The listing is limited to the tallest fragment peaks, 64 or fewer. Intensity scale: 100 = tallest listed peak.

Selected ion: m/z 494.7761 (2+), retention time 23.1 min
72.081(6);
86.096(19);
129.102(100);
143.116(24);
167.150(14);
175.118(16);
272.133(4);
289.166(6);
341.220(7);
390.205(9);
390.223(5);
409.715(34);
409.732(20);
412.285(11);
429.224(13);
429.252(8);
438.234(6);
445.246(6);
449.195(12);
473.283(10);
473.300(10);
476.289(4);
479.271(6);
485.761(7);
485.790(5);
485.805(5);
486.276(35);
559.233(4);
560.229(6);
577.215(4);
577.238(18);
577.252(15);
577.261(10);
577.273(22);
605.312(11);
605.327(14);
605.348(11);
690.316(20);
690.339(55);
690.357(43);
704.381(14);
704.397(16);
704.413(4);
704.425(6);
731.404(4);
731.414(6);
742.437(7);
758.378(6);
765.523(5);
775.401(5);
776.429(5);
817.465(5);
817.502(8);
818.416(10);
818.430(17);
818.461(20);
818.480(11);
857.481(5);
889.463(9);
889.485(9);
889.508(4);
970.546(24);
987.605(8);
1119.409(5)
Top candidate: GIKIQC[Carbamidomethyl]GGR [90%]
PTMs: carbamidomethylation on C6
Chemical formula: C40H73N15O12S
Explained intensity: 27%
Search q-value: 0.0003
Source protein: Small ribosomal subunit protein uS3 (rpsC, A0ABN8UUH0)
Stretches of unproven order: G1-I2
Fragment ions: 175.118: y1+; 289.166: y3+; 449.195: y4+; 577.252: y5+; 690.339: y6+; 818.430: y7+; 409.715: y7++; 412.285: b4+; 272.133: y3-NH3+; 560.229: y5-NH3+; 143.116: a2+; 485.761: parent-H2O++; 86.096: L/I immonium

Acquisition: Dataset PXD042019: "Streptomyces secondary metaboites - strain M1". This one is from Streptomyces globisporus. Mycelium sonicated in ammonium bicarbonate, TCA/acetone precipitation, reduction, alkylation, trypsin/Lys-C digestion; microflow C18 LC (90 min gradient) on TripleTOF 5600, positive ESI, data-dependent acquisition. Sample conditions: strain: M1 (rhizosphere isolate); material: mycelium (intracellular proteins); time: 3 days; extract: tryptic/Lys-C peptides of TCA-precipitated protein. Protein digestion was performed with trypsin. Analysis was carried out on TripleTOF 5600.